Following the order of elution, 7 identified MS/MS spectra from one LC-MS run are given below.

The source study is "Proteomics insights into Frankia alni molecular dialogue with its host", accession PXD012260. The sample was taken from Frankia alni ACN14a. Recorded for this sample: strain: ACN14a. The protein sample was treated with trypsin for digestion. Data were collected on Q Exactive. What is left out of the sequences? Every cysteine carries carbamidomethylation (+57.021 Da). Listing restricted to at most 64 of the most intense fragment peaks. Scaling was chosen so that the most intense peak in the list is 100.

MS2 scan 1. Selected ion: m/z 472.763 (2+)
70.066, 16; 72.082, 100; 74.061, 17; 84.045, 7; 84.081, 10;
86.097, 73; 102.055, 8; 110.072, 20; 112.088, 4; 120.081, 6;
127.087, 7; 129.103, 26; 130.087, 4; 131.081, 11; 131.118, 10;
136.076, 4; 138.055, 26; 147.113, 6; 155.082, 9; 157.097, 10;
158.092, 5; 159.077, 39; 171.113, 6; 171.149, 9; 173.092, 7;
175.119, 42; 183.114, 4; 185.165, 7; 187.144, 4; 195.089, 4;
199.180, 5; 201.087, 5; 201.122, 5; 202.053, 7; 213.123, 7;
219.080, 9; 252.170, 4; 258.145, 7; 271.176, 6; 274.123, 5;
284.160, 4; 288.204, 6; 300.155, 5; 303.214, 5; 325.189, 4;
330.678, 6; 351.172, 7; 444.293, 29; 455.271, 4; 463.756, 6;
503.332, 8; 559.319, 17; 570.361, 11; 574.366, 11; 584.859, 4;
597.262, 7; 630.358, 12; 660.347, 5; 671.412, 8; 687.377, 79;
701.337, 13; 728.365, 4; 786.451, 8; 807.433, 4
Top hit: TGVGADGVLR, 99%
Protein: Diaminopimelate epimerase (dapF, Q0RDX7)
Species: Frankia alni
Peak annotations:
70.066, 16 <unknown>; 72.082, 100 <immonium V>; 74.061, 17 <a1>; 84.045, 7 <unknown>; 84.081, 10 <unknown>;
86.097, 73 <immonium L/I>; 102.055, 8 <unknown>; 110.072, 20 <unknown>; 112.088, 4 <immonium R-NH3>; 120.081, 6 <unknown>;
127.087, 7 <unknown>; 129.103, 26 <GV-CO internal>; 130.087, 4 <unknown>; 131.081, 11 <a2>; 131.118, 10 <unknown>;
136.076, 4 <unknown>; 138.055, 26 <unknown>; 147.113, 6 <unknown>; 155.082, 9 <unknown>; 157.097, 10 <GV internal>;
158.092, 5 <y1-NH3>; 159.077, 39 <b2>; 171.113, 6 <unknown>; 171.149, 9 <unknown>; 173.092, 7 <unknown>;
175.119, 42 <y1>; 183.114, 4 <unknown>; 185.165, 7 <unknown>; 187.144, 4 <unknown>; 195.089, 4 <unknown>;
199.180, 5 <unknown>; 201.087, 5 <unknown>; 201.122, 5 <unknown>; 202.053, 7 <unknown>; 213.123, 7 <unknown>;
219.080, 9 <unknown>; 252.170, 4 <unknown>; 258.145, 7 <b3>; 271.176, 6 <y2-NH3>; 274.123, 5 <unknown>;
284.160, 4 <unknown>; 288.204, 6 <y2>; 300.155, 5 <unknown>; 303.214, 5 <unknown>; 325.189, 4 <unknown>;
330.678, 6 <unknown>; 351.172, 7 <unknown>; 444.293, 29 <y4>; 455.271, 4 <unknown>; 463.756, 6 <p-H2O(2+)>;
503.332, 8 <unknown>; 559.319, 17 <y5>; 570.361, 11 <unknown>; 574.366, 11 <unknown>; 584.859, 4 <unknown>;
597.262, 7 <unknown>; 630.358, 12 <y6>; 660.347, 5 <unknown>; 671.412, 8 <unknown>; 687.377, 79 <y7>;
701.337, 13 <unknown>; 728.365, 4 <unknown>; 786.451, 8 <y8>; 807.433, 4 <unknown>

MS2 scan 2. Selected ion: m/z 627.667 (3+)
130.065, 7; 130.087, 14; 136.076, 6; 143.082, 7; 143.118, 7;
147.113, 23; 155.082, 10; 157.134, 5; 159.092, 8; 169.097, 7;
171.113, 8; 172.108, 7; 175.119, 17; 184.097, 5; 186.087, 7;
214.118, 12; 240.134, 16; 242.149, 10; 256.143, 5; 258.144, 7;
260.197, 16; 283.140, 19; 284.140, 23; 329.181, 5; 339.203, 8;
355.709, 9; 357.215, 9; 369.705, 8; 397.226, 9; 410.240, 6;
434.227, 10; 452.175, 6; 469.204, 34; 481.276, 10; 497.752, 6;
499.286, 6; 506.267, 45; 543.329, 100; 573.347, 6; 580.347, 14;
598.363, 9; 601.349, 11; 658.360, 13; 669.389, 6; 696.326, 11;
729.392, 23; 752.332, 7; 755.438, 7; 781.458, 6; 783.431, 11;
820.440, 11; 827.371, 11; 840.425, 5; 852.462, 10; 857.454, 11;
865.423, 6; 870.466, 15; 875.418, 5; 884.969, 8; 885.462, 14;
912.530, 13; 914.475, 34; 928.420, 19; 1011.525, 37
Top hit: EKVAAVAGGSPGQADPWIK, 99%
Protein: Amino acid ABC transporter (FRAAL3532, Q0RJY5)
Species: Frankia alni
Peak annotations:
130.065, 7 <unknown>; 130.087, 14 <y1-NH3>; 136.076, 6 <unknown>; 143.082, 7 <AA internal>; 143.118, 7 <VA-CO internal>;
147.113, 23 <y1>; 155.082, 10 <PG internal>; 157.134, 5 <unknown>; 159.092, 8 <immonium W>; 169.097, 7 <unknown>;
171.113, 8 <VA internal>; 172.108, 7 <unknown>; 175.119, 17 <unknown>; 184.097, 5 <unknown>; 186.087, 7 <GQ internal>;
214.118, 12 <unknown>; 240.134, 16 <b2-H2O>; 242.149, 10 <VAA internal>; 256.143, 5 <PW-CO internal>; 258.144, 7 <b2>;
260.197, 16 <y2>; 283.140, 19 <PGQ internal>; 284.140, 23 <PW internal>; 329.181, 5 <unknown>; 339.203, 8 <b3-H2O>;
355.709, 9 <unknown>; 357.215, 9 <b3>; 369.705, 8 <unknown>; 397.226, 9 <PWI internal>; 410.240, 6 <b4-H2O>;
434.227, 10 <unknown>; 452.175, 6 <unknown>; 469.204, 34 <PGQAD internal>; 481.276, 10 <b5-H2O>; 497.752, 6 <y9-NH3(2+)>;
499.286, 6 <b5>; 506.267, 45 <y9(2+)>; 543.329, 100 <y4>; 573.347, 6 <unknown>; 580.347, 14 <b6-H2O>;
598.363, 9 <b6>; 601.349, 11 <unknown>; 658.360, 13 <y5>; 669.389, 6 <b7>; 696.326, 11 <unknown>;
729.392, 23 <y6>; 752.332, 7 <unknown>; 755.438, 7 <a9>; 781.458, 6 <unknown>; 783.431, 11 <b9>;
820.440, 11 <unknown>; 827.371, 11 <unknown>; 840.425, 5 <y7-NH3>; 852.462, 10 <b10-H2O>; 857.454, 11 <y7>;
865.423, 6 <unknown>; 870.466, 15 <b10>; 875.418, 5 <unknown>; 884.969, 8 <unknown>; 885.462, 14 <unknown>;
912.530, 13 <unknown>; 914.475, 34 <y8>; 928.420, 19 <unknown>; 1011.525, 37 <y9>

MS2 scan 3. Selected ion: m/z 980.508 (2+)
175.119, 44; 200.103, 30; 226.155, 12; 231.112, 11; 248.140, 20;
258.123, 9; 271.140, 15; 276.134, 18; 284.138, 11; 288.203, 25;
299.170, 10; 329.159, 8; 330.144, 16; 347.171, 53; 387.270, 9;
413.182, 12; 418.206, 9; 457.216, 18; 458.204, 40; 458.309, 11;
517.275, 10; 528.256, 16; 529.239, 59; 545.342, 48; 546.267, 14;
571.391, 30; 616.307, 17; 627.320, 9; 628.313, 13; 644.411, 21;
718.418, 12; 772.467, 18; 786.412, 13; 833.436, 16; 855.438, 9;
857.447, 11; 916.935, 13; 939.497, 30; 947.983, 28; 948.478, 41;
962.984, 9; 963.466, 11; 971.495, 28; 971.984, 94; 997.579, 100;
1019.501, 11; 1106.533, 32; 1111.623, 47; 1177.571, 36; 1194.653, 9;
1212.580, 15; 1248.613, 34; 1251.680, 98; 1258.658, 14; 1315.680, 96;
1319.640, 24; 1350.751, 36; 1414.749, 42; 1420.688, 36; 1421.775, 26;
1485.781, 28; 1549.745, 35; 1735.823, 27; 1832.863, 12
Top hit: QFAQAVGM(ox)NPQQVSAVLR, 99%
Protein: Glutathionylspermidine synthase pre-ATP-grasp-like domain-containing protein (FRAAL4656, Q0RGT8)
Species: Frankia alni
Peak annotations:
175.119, 44 <y1>; 200.103, 30 <AQ internal>; 226.155, 12 <unknown>; 231.112, 11 <unknown>; 248.140, 20 <a2>;
258.123, 9 <b2-H2O>; 271.140, 15 <AQA internal>; 276.134, 18 <b2>; 284.138, 11 <unknown>; 288.203, 25 <y2>;
299.170, 10 <QAV internal>; 329.159, 8 <b3-H2O>; 330.144, 16 <b3-NH3>; 347.171, 53 <b3>; 387.270, 9 <y3>;
413.182, 12 <unknown>; 418.206, 9 <FAQA internal>; 457.216, 18 <b4-H2O>; 458.204, 40 <b4-NH3>; 458.309, 11 <y4>;
517.275, 10 <unknown>; 528.256, 16 <b5-H2O>; 529.239, 59 <b5-NH3>; 545.342, 48 <y5>; 546.267, 14 <b5>;
571.391, 30 <unknown>; 616.307, 17 <unknown>; 627.320, 9 <b6-H2O>; 628.313, 13 <b6-NH3>; 644.411, 21 <y6>;
718.418, 12 <unknown>; 772.467, 18 <y7>; 786.412, 13 <unknown>; 833.436, 16 <unknown>; 855.438, 9 <unknown>;
857.447, 11 <unknown>; 916.935, 13 <unknown>; 939.497, 30 <unknown>; 947.983, 28 <unknown>; 948.478, 41 <unknown>;
962.984, 9 <unknown>; 963.466, 11 <unknown>; 971.495, 28 <p-H2O(2+)>; 971.984, 94 <unknown>; 997.579, 100 <y9>;
1019.501, 11 <unknown>; 1106.533, 32 <unknown>; 1111.623, 47 <y10>; 1177.571, 36 <unknown>; 1194.653, 9 <y11-CH4SO>;
1212.580, 15 <unknown>; 1248.613, 34 <unknown>; 1251.680, 98 <y12-CH4SO>; 1258.658, 14 <y11>; 1315.680, 96 <y12>;
1319.640, 24 <unknown>; 1350.751, 36 <y13-CH4SO>; 1414.749, 42 <y13>; 1420.688, 36 <unknown>; 1421.775, 26 <unknown>;
1485.781, 28 <y14>; 1549.745, 35 <unknown>; 1735.823, 27 <unknown>; 1832.863, 12 <unknown>
Probably co-isolated: KPWETAAASADDELTSLR, 2+, precursor 980.99. Ions: b2 226.155, y7 833.436, b8 855.438, y9 1019.501, y10 1106.533, y11 1177.571, y12 1248.613, y13 1319.640, y14 1420.688, y15 1549.745, y16 1735.823, y17 1832.863

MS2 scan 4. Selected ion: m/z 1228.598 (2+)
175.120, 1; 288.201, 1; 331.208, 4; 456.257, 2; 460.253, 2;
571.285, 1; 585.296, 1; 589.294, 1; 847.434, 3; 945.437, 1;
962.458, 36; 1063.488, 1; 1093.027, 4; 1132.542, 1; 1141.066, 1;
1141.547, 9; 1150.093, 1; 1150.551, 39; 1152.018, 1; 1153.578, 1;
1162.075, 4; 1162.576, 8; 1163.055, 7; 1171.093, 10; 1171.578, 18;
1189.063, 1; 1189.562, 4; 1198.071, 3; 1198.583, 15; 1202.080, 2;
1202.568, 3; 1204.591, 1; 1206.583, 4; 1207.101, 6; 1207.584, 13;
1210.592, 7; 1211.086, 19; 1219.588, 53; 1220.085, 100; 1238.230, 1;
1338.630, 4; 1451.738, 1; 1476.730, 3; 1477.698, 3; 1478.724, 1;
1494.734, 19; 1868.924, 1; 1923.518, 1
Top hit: DALREYVDSFQATSAGREEVGR, 90%
Protein: ATP synthase subunit alpha (atpA, Q0RDB2)
Species: Frankia alni
Peak annotations:
175.120, 1 <y1>; 288.201, 1 <unknown>; 331.208, 4 <y3>; 456.257, 2 <b4>; 460.253, 2 <y4>;
571.285, 1 <y5-H2O>; 585.296, 1 <b5>; 589.294, 1 <y5>; 847.434, 3 <b7>; 945.437, 1 <b8-NH3>;
962.458, 36 <b8>; 1063.488, 1 <b19(2+)>; 1093.027, 4 <unknown>; 1132.542, 1 <b21-H2O(2+)>; 1141.066, 1 <unknown>;
1141.547, 9 <b21(2+)>; 1150.093, 1 <unknown>; 1150.551, 39 <unknown>; 1152.018, 1 <unknown>; 1153.578, 1 <unknown>;
1162.075, 4 <y21-H2O(2+)>; 1162.576, 8 <y21-NH3(2+)>; 1163.055, 7 <unknown>; 1171.093, 10 <y21(2+)>; 1171.578, 18 <unknown>;
1189.063, 1 <unknown>; 1189.562, 4 <unknown>; 1198.071, 3 <unknown>; 1198.583, 15 <unknown>; 1202.080, 2 <unknown>;
1202.568, 3 <unknown>; 1204.591, 1 <unknown>; 1206.583, 4 <unknown>; 1207.101, 6 <unknown>; 1207.584, 13 <unknown>;
1210.592, 7 <unknown>; 1211.086, 19 <unknown>; 1219.588, 53 <p-H2O(2+)>; 1220.085, 100 <p-NH3(2+)>; 1238.230, 1 <unknown>;
1338.630, 4 <unknown>; 1451.738, 1 <unknown>; 1476.730, 3 <y14-H2O>; 1477.698, 3 <y14-NH3>; 1478.724, 1 <unknown>;
1494.734, 19 <y14>; 1868.924, 1 <unknown>; 1923.518, 1 <unknown>

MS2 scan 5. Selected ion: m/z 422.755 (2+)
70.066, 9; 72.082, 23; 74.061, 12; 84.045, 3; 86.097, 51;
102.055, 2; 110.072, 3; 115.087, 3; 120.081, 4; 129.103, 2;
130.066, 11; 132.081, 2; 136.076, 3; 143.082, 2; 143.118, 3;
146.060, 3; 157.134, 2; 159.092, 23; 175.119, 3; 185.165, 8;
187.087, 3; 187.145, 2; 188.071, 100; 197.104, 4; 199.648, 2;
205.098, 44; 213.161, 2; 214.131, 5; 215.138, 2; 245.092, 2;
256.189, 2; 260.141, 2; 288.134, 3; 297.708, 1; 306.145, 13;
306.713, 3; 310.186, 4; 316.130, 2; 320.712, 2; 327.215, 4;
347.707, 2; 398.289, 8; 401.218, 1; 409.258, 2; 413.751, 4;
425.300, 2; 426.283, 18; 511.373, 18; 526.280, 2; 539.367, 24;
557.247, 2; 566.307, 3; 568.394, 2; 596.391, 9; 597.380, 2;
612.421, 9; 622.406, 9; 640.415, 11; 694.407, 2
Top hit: GRLVLTW, 99%
Protein: Zinc-binding oxidoreductase (FRAAL1683, Q0RQ40)
Species: Frankia alni
Peak annotations:
70.066, 9 <unknown>; 72.082, 23 <immonium V>; 74.061, 12 <immonium T>; 84.045, 3 <unknown>; 86.097, 51 <immonium L/I>;
102.055, 2 <unknown>; 110.072, 3 <unknown>; 115.087, 3 <unknown>; 120.081, 4 <unknown>; 129.103, 2 <unknown>;
130.066, 11 <unknown>; 132.081, 2 <unknown>; 136.076, 3 <unknown>; 143.082, 2 <unknown>; 143.118, 3 <unknown>;
146.060, 3 <unknown>; 157.134, 2 <unknown>; 159.092, 23 <immonium W>; 175.119, 3 <unknown>; 185.165, 8 <LV-CO internal>;
187.087, 3 <y1-H2O>; 187.145, 2 <LT-CO internal>; 188.071, 100 <unknown>; 197.104, 4 <b2-NH3>; 199.648, 2 <unknown>;
205.098, 44 <y1>; 213.161, 2 <LV internal>; 214.131, 5 <b2>; 215.138, 2 <LT internal>; 245.092, 2 <unknown>;
256.189, 2 <unknown>; 260.141, 2 <unknown>; 288.134, 3 <y2-H2O>; 297.708, 1 <unknown>; 306.145, 13 <y2>;
306.713, 3 <unknown>; 310.186, 4 <b3-NH3>; 316.130, 2 <unknown>; 320.712, 2 <b6(2+)>; 327.215, 4 <b3>;
347.707, 2 <unknown>; 398.289, 8 <a4>; 401.218, 1 <y3-H2O>; 409.258, 2 <b4-NH3>; 413.751, 4 <p-H2O(2+)>;
425.300, 2 <unknown>; 426.283, 18 <b4>; 511.373, 18 <a5>; 526.280, 2 <unknown>; 539.367, 24 <b5>;
557.247, 2 <unknown>; 566.307, 3 <unknown>; 568.394, 2 <unknown>; 596.391, 9 <unknown>; 597.380, 2 <unknown>;
612.421, 9 <a6>; 622.406, 9 <b6-H2O>; 640.415, 11 <b6>; 694.407, 2 <unknown>

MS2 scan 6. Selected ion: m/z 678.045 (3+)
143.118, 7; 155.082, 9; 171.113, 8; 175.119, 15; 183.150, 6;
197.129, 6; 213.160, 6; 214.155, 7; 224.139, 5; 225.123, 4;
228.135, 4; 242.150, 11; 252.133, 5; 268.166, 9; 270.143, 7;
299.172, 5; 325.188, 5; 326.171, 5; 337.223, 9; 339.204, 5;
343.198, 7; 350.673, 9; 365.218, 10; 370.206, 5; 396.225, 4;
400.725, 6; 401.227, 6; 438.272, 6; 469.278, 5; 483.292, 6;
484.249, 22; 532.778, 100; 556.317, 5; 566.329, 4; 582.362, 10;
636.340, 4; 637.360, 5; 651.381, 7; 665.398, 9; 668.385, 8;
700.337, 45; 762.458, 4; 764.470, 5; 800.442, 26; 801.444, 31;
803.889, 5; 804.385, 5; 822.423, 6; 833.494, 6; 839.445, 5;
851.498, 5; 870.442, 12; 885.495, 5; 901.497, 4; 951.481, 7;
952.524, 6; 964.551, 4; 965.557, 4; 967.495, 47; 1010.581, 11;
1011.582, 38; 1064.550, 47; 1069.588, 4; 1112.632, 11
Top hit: VAVQALTVSVPPGLPQNGER, 90%
Protein: Proteasome subunit alpha (prcA, Q0RLT6)
Species: Frankia alni
Peak annotations:
143.118, 7 <a2>; 155.082, 9 <PG internal>; 171.113, 8 <b2>; 175.119, 15 <y1>; 183.150, 6 <unknown>;
197.129, 6 <VP internal>; 213.160, 6 <unknown>; 214.155, 7 <unknown>; 224.139, 5 <unknown>; 225.123, 4 <unknown>;
228.135, 4 <VQ internal>; 242.150, 11 <unknown>; 252.133, 5 <PPG internal>; 268.166, 9 <PGL internal>; 270.143, 7 <unknown>;
299.172, 5 <AVQ internal>; 325.188, 5 <unknown>; 326.171, 5 <unknown>; 337.223, 9 <unknown>; 339.204, 5 <LPQ internal>;
343.198, 7 <unknown>; 350.673, 9 <y6(2+)>; 365.218, 10 <PPGL internal>; 370.206, 5 <AVQA internal>; 396.225, 4 <GLPQ internal>;
400.725, 6 <unknown>; 401.227, 6 <unknown>; 438.272, 6 <unknown>; 469.278, 5 <b5>; 483.292, 6 <unknown>;
484.249, 22 <y9(2+)>; 532.778, 100 <y10(2+)>; 556.317, 5 <unknown>; 566.329, 4 <unknown>; 582.362, 10 <b6>;
636.340, 4 <unknown>; 637.360, 5 <unknown>; 651.381, 7 <unknown>; 665.398, 9 <b7-H2O>; 668.385, 8 <unknown>;
700.337, 45 <y6>; 762.458, 4 <unknown>; 764.470, 5 <b8-H2O>; 800.442, 26 <unknown>; 801.444, 31 <unknown>;
803.889, 5 <unknown>; 804.385, 5 <unknown>; 822.423, 6 <unknown>; 833.494, 6 <unknown>; 839.445, 5 <unknown>;
851.498, 5 <b9-H2O>; 870.442, 12 <y8>; 885.495, 5 <unknown>; 901.497, 4 <unknown>; 951.481, 7 <unknown>;
952.524, 6 <unknown>; 964.551, 4 <unknown>; 965.557, 4 <unknown>; 967.495, 47 <y9>; 1010.581, 11 <unknown>;
1011.582, 38 <unknown>; 1064.550, 47 <y10>; 1069.588, 4 <unknown>; 1112.632, 11 <unknown>

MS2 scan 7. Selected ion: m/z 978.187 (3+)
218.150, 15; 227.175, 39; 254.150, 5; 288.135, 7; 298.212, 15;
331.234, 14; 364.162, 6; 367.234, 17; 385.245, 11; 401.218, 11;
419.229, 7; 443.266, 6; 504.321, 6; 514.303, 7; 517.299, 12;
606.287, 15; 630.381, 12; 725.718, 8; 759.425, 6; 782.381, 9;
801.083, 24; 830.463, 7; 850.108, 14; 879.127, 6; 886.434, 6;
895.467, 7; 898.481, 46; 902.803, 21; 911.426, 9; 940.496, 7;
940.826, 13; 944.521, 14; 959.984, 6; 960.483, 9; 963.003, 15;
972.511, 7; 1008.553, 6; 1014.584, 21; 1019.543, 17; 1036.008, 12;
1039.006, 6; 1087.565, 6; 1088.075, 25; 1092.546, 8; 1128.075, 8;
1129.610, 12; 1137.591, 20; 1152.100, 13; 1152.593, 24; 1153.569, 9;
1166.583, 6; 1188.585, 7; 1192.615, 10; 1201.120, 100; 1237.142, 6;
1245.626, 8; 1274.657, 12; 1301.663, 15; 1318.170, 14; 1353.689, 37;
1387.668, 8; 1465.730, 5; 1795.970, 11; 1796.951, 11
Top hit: IIASFPEHLEPGQRIDDALAELGELAK, 99%
Protein: Isocitrate dehydrogenase [NADP] (icd, Q0RKL6)
Species: Frankia alni
Peak annotations:
218.150, 15 <y2>; 227.175, 39 <b2>; 254.150, 5 <unknown>; 288.135, 7 <unknown>; 298.212, 15 <b3>;
331.234, 14 <y3>; 364.162, 6 <PEH internal>; 367.234, 17 <b4-H2O>; 385.245, 11 <b4>; 401.218, 11 <unknown>;
419.229, 7 <IASF internal>; 443.266, 6 <unknown>; 504.321, 6 <unknown>; 514.303, 7 <b5-H2O>; 517.299, 12 <y5>;
606.287, 15 <PEHLE internal>; 630.381, 12 <y6>; 725.718, 8 <unknown>; 759.425, 6 <y7>; 782.381, 9 <unknown>;
801.083, 24 <unknown>; 830.463, 7 <y8>; 850.108, 14 <unknown>; 879.127, 6 <unknown>; 886.434, 6 <unknown>;
895.467, 7 <b8>; 898.481, 46 <y17(2+)>; 902.803, 21 <y25(3+)>; 911.426, 9 <unknown>; 940.496, 7 <y26(3+)>;
940.826, 13 <y26(3+)+i>; 944.521, 14 <unknown>; 959.984, 6 <b17(2+)>; 960.483, 9 <b17(2+)+i>; 963.003, 15 <y18(2+)>;
972.511, 7 <p-NH3(3+)>; 1008.553, 6 <b9>; 1014.584, 21 <y10>; 1019.543, 17 <y19(2+)>; 1036.008, 12 <unknown>;
1039.006, 6 <unknown>; 1087.565, 6 <b20(2+)>; 1088.075, 25 <y20(2+)>; 1092.546, 8 <unknown>; 1128.075, 8 <unknown>;
1129.610, 12 <y11>; 1137.591, 20 <b10>; 1152.100, 13 <unknown>; 1152.593, 24 <y21(2+)>; 1153.569, 9 <unknown>;
1166.583, 6 <unknown>; 1188.585, 7 <unknown>; 1192.615, 10 <y22-NH3(2+)>; 1201.120, 100 <y22(2+)>; 1237.142, 6 <b23(2+)>;
1245.626, 8 <unknown>; 1274.657, 12 <y23(2+)>; 1301.663, 15 <b24(2+)>; 1318.170, 14 <y24(2+)>; 1353.689, 37 <y25(2+)>;
1387.668, 8 <unknown>; 1465.730, 5 <unknown>; 1795.970, 11 <y17>; 1796.951, 11 <unknown>